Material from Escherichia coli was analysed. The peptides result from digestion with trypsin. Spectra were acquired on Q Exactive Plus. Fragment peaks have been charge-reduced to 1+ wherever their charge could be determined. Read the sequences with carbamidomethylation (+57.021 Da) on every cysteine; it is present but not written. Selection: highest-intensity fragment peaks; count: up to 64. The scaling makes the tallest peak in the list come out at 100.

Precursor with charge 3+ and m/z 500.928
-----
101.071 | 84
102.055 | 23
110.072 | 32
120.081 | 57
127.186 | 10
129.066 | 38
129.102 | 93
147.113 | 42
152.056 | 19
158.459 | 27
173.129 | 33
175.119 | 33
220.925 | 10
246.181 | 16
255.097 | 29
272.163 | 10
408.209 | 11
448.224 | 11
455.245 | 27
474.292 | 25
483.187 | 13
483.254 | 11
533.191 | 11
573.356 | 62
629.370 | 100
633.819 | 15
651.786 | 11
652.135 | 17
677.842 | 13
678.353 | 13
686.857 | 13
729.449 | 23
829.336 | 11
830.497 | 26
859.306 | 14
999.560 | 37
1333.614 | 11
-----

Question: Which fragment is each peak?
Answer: 147.11: y1; 246.18: y2; 474.29: y4; 573.36: y5; 729.45: y7; 830.50: y8; 686.86: y12²⁺; 129.07: b2; 129.10: y1-H2O; 101.07: a2; 102.06: Imm-E; 110.07: Imm-H; 120.08: Imm-F

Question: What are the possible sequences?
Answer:
1. GAEEHFTGVVDLVK (prob. 0.99)

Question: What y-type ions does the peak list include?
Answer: y1, y2, y4, y5, y7, y8 and y12.